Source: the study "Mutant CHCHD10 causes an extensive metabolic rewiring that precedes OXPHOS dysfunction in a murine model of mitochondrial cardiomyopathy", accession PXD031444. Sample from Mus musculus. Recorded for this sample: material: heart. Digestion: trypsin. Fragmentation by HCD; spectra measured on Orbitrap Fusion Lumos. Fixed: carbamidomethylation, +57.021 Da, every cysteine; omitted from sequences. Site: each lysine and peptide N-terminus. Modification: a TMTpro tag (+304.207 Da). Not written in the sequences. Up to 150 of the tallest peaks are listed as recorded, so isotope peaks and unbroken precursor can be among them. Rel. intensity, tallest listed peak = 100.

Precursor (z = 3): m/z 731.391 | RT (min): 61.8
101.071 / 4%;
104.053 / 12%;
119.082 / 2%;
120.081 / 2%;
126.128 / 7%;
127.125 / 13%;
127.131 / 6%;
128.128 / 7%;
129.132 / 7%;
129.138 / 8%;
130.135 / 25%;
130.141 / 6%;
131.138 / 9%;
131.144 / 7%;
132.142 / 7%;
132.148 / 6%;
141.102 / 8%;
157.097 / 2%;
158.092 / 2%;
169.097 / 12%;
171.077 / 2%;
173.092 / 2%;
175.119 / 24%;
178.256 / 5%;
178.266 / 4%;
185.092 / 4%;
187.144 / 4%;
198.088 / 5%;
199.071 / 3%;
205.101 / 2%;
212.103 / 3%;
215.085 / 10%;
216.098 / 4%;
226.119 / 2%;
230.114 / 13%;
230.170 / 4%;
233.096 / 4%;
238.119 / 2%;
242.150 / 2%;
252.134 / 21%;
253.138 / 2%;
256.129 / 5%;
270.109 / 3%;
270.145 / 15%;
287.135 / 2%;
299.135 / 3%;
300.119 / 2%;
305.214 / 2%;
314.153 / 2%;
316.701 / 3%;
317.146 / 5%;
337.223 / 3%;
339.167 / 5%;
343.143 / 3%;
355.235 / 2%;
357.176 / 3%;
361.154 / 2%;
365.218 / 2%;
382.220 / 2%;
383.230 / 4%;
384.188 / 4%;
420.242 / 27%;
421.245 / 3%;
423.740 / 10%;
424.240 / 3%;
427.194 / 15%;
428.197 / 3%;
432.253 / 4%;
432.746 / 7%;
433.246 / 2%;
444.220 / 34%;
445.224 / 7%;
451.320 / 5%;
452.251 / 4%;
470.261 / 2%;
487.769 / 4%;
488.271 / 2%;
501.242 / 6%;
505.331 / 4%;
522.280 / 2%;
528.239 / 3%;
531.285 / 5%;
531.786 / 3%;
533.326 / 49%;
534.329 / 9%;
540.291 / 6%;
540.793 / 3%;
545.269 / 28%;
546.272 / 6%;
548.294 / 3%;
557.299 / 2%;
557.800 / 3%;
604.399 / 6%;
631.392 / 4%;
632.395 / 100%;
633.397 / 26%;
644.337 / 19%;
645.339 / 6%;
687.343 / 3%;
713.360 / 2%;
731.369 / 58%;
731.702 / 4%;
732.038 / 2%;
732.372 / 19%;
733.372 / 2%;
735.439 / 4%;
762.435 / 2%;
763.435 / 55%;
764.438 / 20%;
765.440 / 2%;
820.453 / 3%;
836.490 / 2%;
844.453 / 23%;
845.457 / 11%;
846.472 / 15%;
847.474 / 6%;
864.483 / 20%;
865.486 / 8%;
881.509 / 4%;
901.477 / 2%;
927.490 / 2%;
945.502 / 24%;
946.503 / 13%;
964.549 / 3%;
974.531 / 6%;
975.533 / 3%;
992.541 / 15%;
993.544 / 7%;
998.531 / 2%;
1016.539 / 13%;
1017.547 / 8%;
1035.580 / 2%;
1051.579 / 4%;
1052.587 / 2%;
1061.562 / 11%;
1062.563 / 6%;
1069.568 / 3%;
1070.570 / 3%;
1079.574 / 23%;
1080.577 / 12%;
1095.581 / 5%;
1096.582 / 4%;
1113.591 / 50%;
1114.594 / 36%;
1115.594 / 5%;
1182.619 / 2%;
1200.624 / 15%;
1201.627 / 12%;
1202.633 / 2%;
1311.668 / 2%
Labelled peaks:
175.119 → y1 +R
444.220 → y4 +PGD
545.269 → y5 +T
644.337 → y6 +V
844.453 → y8 +LS
945.502 → y9 +T
1016.539 → y10 +A
1113.591 → y11 +P
557.299 → y11++
1200.624 → y12 +S
420.242 → b1 +D
533.326 → b2 +I
632.395 → b3 +V
763.435 → b4 +M
864.483 → b5 +T
992.541 → b6 +Q
1079.574 → b7 +S
158.092 → y1-NH3
427.194 → y4-NH3
528.239 → y5-NH3
713.360 → y7-H2O
927.490 → y9-H2O
998.531 → y10-H2O
1095.581 → y11-H2O
548.294 → y11-H2O++
1182.619 → y12-H2O
846.472 → b5-H2O
974.531 → b6-H2O
1061.562 → b7-H2O
505.331 → a2
604.399 → a3
735.439 → a4
836.490 → a5
964.549 → a6
1051.579 → a7
1096.582 → precursor++
141.102 → int. PA-CO
157.097 → int. SP-CO
169.097 → int. PA
173.092 → int. AT
185.092 → int. SP
198.088 → int. QS-H2O
205.101 → int. MT-CO
212.103 → int. TQ-H2O
215.085 → int. MT-H2O
216.098 → int. QS
230.114 → int. TQ
233.096 → int. MT
238.119 → int. SPA-H2O
252.134 → int. PAT-H2O
256.129 → int. SPA
270.109 → int. PGD
270.145 → int. PAT
299.135 → int. TQS-H2O
317.146 → int. TQS
343.143 → int. MTQ-H2O
357.176 → int. SPAT
361.154 → int. MTQ
383.230 → int. PATL
384.188 → int. QSPA
470.261 → int. PATLS
101.071 → Q immonium
104.053 → M immonium
305.214 → whole tag
126.128 → reporter
127.125 → reporter
127.131 → reporter
128.128 → reporter
129.132 → reporter
129.138 → reporter
130.135 → reporter
130.141 → reporter
131.138 → reporter
131.144 → reporter
132.142 → reporter
132.148 → reporter
253.138 → int. PAT-H2O iso1
421.245 → b1 iso1
428.197 → y4-NH3 iso1
445.224 → y4 iso1
534.329 → b2 iso1
546.272 → y5 iso1
557.800 → y11++ iso1
633.397 → b3 iso1
645.339 → y6 iso1
764.438 → b4 iso1
765.440 → b4 iso2
845.457 → y8 iso1
847.474 → b5-H2O iso1
865.486 → b5 iso1
946.503 → y9 iso1
975.533 → b6-H2O iso1
993.544 → b6 iso1
1017.547 → y10 iso1
1052.587 → a7 iso1
1062.563 → b7-H2O iso1
1080.577 → b7 iso1
1114.594 → y11 iso1
1115.594 → y11 iso2
1201.627 → y12 iso1
1202.633 → y12 iso2
Best candidate: DIVMTQSPATLSVTPGDR
Estimated probability: 99%
PTMs: only the fixed ones; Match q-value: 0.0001; Observed mass: 2191.151 Da; Residues whose order the peaks leave open: L11-S12, P15-D17